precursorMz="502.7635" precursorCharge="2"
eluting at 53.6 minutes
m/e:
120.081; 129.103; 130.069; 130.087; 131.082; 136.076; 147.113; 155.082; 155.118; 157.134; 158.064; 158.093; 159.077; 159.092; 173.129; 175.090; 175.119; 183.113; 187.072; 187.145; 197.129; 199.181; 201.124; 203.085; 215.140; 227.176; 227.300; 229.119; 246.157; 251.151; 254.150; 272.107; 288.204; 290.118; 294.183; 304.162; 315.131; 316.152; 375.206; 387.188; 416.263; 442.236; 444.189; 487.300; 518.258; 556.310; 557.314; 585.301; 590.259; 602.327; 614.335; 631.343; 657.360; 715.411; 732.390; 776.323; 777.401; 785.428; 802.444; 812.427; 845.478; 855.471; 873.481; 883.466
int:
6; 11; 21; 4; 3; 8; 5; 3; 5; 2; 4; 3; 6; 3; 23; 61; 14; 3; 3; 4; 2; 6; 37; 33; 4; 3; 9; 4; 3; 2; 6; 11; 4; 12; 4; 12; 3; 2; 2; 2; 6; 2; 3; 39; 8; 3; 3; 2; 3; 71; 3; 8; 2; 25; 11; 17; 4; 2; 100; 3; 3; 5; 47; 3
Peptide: MASIDAQLR
Match confidence: high, 99%
Elemental formula: C41H73N13O14S | Calculated mass: 1003.5121 Da | Precursor mass error: +0.4 ppm | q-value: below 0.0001 | Measured neutral mass: 1003.512 Da | Order taken from the database: none
Peak identities: 131.08 [internal-AS-CO] | 158.09 [y1-NH3] | 159.08 [internal-AS] | 173.13 [internal-SI-CO] | 175.09 [a2] | 175.12 [y1] | 183.11 [internal-SI-H2O] | 187.07 [internal-DA] | 201.12 [internal-SI] | 203.09 [b2] | 229.12 [internal-ID] | 272.11 [b3-H2O] | 288.20 [y2] | 290.12 [b3] | 315.13 [internal-DAQ] | 316.15 [internal-SID] | 387.19 [internal-ASID] | 416.26 [y3] | 487.30 [y4] | 585.30 [y5-NH3] | 602.33 [y5] | 715.41 [y6] | 802.44 [y7] | 855.47 [y8-H2O] | 873.48 [y8]

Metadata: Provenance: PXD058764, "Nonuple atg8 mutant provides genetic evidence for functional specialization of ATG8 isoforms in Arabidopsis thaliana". Organism: Arabidopsis thaliana. Recorded for this sample: strain: Col-0; material: seedlings, 7-day-old; extract: streptavidin pull-down of biotinylated proteins, on-bead trypsin digest. The protein sample was treated with trypsin for digestion. Precursors were fragmented using HCD; instrument: Orbitrap Exploris 480.